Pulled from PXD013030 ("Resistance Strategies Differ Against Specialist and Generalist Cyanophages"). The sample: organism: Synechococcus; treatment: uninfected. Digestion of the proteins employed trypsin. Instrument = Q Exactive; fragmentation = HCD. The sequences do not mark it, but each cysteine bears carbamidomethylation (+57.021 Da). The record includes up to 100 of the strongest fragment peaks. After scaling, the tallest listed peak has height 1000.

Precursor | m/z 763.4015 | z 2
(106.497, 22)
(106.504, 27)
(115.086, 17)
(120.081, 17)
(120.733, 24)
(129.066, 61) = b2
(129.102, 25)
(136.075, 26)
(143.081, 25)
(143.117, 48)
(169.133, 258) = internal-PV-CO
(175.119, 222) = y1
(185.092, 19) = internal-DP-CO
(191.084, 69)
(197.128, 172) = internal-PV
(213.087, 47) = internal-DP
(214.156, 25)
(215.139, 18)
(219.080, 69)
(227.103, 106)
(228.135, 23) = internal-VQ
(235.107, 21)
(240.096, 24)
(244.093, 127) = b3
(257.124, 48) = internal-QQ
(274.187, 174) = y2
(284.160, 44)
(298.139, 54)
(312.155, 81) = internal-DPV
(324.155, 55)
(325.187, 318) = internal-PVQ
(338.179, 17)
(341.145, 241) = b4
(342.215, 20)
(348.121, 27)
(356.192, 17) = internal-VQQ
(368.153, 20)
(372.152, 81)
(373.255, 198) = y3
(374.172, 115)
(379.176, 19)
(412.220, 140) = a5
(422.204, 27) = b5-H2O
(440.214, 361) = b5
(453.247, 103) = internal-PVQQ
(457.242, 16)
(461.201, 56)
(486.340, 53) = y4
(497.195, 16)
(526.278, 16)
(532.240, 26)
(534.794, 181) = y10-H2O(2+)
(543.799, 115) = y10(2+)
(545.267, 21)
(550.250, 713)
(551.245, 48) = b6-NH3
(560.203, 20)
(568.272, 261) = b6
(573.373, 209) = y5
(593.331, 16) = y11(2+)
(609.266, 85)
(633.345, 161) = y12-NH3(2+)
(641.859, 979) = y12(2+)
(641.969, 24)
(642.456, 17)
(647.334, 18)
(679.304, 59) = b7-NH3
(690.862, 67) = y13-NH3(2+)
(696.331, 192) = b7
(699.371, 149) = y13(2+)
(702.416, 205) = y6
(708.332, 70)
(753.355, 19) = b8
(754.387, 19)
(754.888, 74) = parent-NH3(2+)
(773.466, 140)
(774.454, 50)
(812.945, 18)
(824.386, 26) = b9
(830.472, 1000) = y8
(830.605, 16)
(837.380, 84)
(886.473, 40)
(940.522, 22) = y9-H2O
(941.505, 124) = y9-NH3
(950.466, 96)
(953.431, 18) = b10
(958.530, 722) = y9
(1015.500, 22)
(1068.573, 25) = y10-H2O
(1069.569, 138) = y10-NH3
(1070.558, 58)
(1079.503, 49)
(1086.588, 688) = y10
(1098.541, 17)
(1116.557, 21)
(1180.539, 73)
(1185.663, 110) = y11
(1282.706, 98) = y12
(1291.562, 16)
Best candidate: GADPVQQGAESIVVR (prob. 0.99)
Precursor mass error: -0.8 ppm
Matched intensity: 75%
Precursor neutral mass: 1524.788 Da
Residues the ladder does not order: G1-A2
Probably co-isolated: SMETELEVTEGM(ox)R (2+), giving 219.080 = b2 | 348.121 = b3 | 379.176 = y3 | 609.266 = y5 | 708.332 = y6 | 837.380 = y7 | 950.466 = y8 | 1079.503 = y9